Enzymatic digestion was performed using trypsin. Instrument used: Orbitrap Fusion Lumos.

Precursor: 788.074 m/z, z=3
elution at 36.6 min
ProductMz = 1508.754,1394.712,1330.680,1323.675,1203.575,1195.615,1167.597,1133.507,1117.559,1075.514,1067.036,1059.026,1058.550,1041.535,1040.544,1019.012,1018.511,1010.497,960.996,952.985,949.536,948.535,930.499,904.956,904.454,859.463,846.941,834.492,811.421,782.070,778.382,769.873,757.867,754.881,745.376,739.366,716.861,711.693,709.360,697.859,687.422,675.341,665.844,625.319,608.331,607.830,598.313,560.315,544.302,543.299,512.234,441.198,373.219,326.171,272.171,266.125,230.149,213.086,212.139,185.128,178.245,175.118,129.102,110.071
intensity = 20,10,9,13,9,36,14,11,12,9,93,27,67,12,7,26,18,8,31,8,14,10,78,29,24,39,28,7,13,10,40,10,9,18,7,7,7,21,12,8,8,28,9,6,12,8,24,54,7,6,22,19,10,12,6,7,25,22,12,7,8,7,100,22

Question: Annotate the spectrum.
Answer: 175.118 (y1), 560.315 (y5), 675.341 (y6), 859.463 (y8), 930.499 (y9), 1058.550 (y10), 1195.615 (y11), 598.313 (y11(2+)), 1323.675 (y12), 1394.712 (y13), 697.859 (y13(2+)), 1508.754 (y14), 754.881 (y14(2+)), 811.421 (y15(2+)), 846.941 (y16(2+)), 904.454 (y17(2+)), 960.996 (y18(2+)), 1018.511 (y19(2+)), 1067.036 (y20(2+)), 711.693 (y20(3+)), 1117.559 (y21(2+)), 745.376 (y21(3+)), 230.149 (b2), 1167.597 (b11), 716.861 (b13(2+)), 1040.544 (y10-H2O), 1041.535 (y10-NH3), 212.139 (b2-H2O), 782.070 (parent-H2O(3+)), 185.128 (int(AI)), 213.086 (int(PD)), 266.125 (int(QH)), 326.171 (int(PDL)), 441.198 (int(PDLD)), 512.234 (int(PDLDA)), 625.319 (int(PDLDAI)), 110.071 (H immonium), 904.956 (y17(2+) M+1), 1019.012 (y19(2+) M+1)

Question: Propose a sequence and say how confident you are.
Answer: {"KTPDLDAINAQHQAALDALNSR": "99%"}